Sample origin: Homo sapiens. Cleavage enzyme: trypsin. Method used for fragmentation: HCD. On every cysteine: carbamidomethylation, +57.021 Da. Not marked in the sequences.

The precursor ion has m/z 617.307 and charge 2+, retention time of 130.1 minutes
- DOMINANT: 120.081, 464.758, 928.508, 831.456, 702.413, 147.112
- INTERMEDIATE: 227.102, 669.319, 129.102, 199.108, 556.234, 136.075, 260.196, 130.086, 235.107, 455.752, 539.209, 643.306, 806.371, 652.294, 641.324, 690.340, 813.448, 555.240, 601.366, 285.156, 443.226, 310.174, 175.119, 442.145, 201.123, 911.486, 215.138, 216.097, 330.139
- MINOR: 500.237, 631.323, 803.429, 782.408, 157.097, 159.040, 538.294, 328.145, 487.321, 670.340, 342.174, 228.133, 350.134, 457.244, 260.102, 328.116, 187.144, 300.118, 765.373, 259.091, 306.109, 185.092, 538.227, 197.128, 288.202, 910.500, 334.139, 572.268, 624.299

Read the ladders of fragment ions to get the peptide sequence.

The neutral mass calculated from the precursor m/z 617.307 and charge 2+ is 1232.599 Da.

y ladder, read from the C-terminal end, beginning with water plus a proton (19.018):
y1 147.112: +128.094 = K
y2 260.196: +113.084 = L/I
y4 487.321: +227.125 = tentatively A + R, or L/I + N, or Q + V, order unknown
y5 601.366: +114.045 = N
y6 702.413: +101.047 = T
y7 831.456: +129.043 = E
y8 928.508: +97.052 = P
Last y ion to MH+: 305.10 = a gap (residues unknown)

The b-ion series, read from the N-terminus, with a start of 1.007 (one proton):
b1 159.040: +158.033 = D with the terminal +43.01
b2 306.109: +147.069 = F

Partial sequence: (+43.01)-DFPETN[227.125 Da]LK. Any L could be I.

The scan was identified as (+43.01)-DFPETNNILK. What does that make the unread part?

Gap 227.125 -> NI (227.127)
The peptide's calculated mass is 1232.604 Da.

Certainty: confident, 99%
Fragment annotation:
y1 147.11
y2 260.20
y4 487.32
y5 601.37
y6 702.41
y7 831.46
y8 928.51
y8++ 464.76
y9++ 538.29
b1 159.04
b2 306.11
y1-H2O 129.10
y1-NH3 130.09
y7-H2O 813.45
y8-H2O 910.50
y8-NH3 911.49
y8-H2O++ 455.75
int(PE-CO) 199.11
int(TN) 216.10
int(PE) 227.10
int(NI) 228.13
int(TNN) 330.14
int(NNI) 342.17
int(TNNI) 443.23
int(PETNN) 556.23
int(PETNNI) 669.32
F immonium 120.08